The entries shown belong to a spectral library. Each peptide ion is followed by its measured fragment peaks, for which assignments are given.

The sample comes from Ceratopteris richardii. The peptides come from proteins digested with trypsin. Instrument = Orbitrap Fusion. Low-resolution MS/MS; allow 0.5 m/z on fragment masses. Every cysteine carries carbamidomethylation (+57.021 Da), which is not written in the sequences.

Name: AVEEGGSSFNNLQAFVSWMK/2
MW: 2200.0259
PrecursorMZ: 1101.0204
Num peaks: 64
502.17 51
551.26 100 y4
552.17 28 y4 iso1
650.35 36 y5
651.48 28
797.45 50 y6
798.28 29 y6 iso1
868.46 59 y7
869.42 29 y7 iso1
886.77 20
944.91 19
948.28 21
951.75 34 y17++
957.18 19
962.05 29
978.78 25
979.71 25
981.31 72
987.42 22
996.62 75 y8
997.53 31 y8 iso1
1016.00 52 y18++
1017.47 28
1029.04 28
1048.77 21
1064.76 36
1069.88 26
1071.05 23
1074.94 36
1079.99 36
1083.64 92
1084.37 36
1088.61 19
1147.85 20
1205.55 41 b12
1223.60 33 y10
1225.43 36
1327.74 19
1333.56 23 b13
1337.75 65 y11
1338.66 45 y11 iso1
1339.58 21
1358.99 30
1404.68 20 b14
1405.83 30
1464.05 19
1484.80 29 y12
1485.83 44
1528.78 20
1535.79 23
1551.77 29 b15
1571.84 42 y13
1572.84 33 y13 iso1
1615.87 27
1633.76 39 b16-NH3
1634.66 39 b16-NH3 iso1
1650.70 85 b16
1651.73 44 b16 iso1
1658.91 22 y14
1659.79 19 y14 iso1
1738.65 25
1772.78 37 y16
1773.86 21 y16 iso1
1924.00 22 b18
How sure: 99%

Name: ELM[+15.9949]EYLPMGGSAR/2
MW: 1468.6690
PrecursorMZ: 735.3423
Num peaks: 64
372.12 8
390.18 3
447.19 7 y5
501.13 14 b4-H2O
502.20 3 b4-H2O iso1
506.05 3
517.28 3
534.32 3
614.45 9 y11++
615.41 5
628.10 3
633.24 4
636.33 4
637.18 4
646.18 3
662.72 5
663.35 6
664.22 39 b5-H2O
665.36 10 b5-H2O iso1
672.02 3
675.35 100 y7
676.25 26 y7 iso1
678.80 3
682.26 14 b5
683.37 4 b5 iso1
689.38 4
694.01 4
703.24 3
704.40 4
715.36 3
716.50 4
717.48 19
718.42 9
719.46 6
726.14 21 p-H2O++
726.87 18
767.41 3
776.53 3
777.26 17 b6-H2O
778.16 7 b6-H2O iso1
785.15 25
785.99 11
788.40 36 y8
789.31 9 y8 iso1
795.31 25 b6
796.30 12 b6 iso1
834.75 24
835.59 16
836.43 3
860.56 3
877.43 5
878.41 3
887.52 3
891.22 6
892.12 9
951.34 11 y9
952.51 4 y9 iso1
973.12 11
974.12 4
1000.54 4
1023.45 3 b8
1080.43 12 y10 or b9
1081.42 3
1194.61 3
How sure: 99%

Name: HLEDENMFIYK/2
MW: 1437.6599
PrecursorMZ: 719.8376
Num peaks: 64
223.11 11 a2
251.14 18 b2
310.17 14 y2
495.26 12 b4
567.07 6
580.36 7
583.82 7
589.21 7
609.95 14
612.34 6
615.05 8
644.44 8
651.43 13 y10++
655.80 12
656.89 10
657.70 8
658.63 6
669.32 14
675.30 15
679.23 7
680.25 8
681.69 8
684.29 11 y5-NH3
688.28 6
689.65 6
690.27 6
701.47 20 y5
702.52 28
705.82 7
707.09 9
708.07 8
710.60 100 p-H2O++
711.38 94
747.35 10
772.30 6
789.55 12
815.24 8 y6
832.40 9
850.02 8
869.20 12 b7
870.91 25
909.03 6
911.00 6
919.71 8
927.64 6
928.44 34
929.37 13
944.47 12 y7
1016.47 15 b8
1017.44 8 b8 iso1
1059.40 22 y8
1065.58 9
1066.46 15
1112.80 8
1129.42 39 b9
1130.48 22 b9 iso1
1170.62 9
1187.74 5
1188.45 79 y9
1189.55 58 y9 iso1
1292.57 10 b10
1293.52 7 b10 iso1
1301.74 24 y10
1302.65 13 y10 iso1
How sure: 99%